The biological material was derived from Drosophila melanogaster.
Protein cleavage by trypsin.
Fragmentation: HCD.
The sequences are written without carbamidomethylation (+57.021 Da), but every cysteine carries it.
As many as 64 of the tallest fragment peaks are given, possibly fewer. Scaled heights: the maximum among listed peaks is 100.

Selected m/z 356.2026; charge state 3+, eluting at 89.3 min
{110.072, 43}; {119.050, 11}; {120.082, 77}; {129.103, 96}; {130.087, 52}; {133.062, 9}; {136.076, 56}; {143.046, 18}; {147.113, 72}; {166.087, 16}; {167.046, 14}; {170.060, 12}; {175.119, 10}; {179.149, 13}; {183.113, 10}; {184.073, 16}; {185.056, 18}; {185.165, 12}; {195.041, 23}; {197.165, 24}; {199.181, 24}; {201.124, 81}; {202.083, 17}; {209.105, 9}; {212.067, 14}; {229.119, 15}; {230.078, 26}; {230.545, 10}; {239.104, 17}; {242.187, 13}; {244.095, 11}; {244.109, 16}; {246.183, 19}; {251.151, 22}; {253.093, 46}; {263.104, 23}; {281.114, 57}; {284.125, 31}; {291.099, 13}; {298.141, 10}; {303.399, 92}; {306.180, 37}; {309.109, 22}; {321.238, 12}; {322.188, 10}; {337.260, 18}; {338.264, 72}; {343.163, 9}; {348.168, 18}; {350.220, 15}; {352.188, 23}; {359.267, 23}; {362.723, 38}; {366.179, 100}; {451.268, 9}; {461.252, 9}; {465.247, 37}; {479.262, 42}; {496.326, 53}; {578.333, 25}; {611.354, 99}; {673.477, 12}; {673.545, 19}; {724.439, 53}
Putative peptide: NDIIDHLVK
Confidence: 99%
Alternative assignments: n/a
Modified residues: none
Formula: C47H79N13O15
Error: +3.8 ppm
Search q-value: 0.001
Organism: Drosophila melanogaster
Measured neutral mass: 1065.586 Da
Stretches of unproven order: N1-D2
Peak identities:
- immonium H, 110.072
- y1-H2O, 129.103
- y1-NH3, 130.087
- y1, 147.113
- a2, 202.083
- b2-H2O, 212.067
- b2, 230.078
- y2, 246.183
- y5 2+, 306.180
- b3, 343.163
- int. HLV, 350.220
- y3, 359.267
- y6 2+, 362.723
- int. IDH, 366.179
- int. DHLV, 465.247
- int. IIDH, 479.262
- y4, 496.326
- y5, 611.354
- y6, 724.439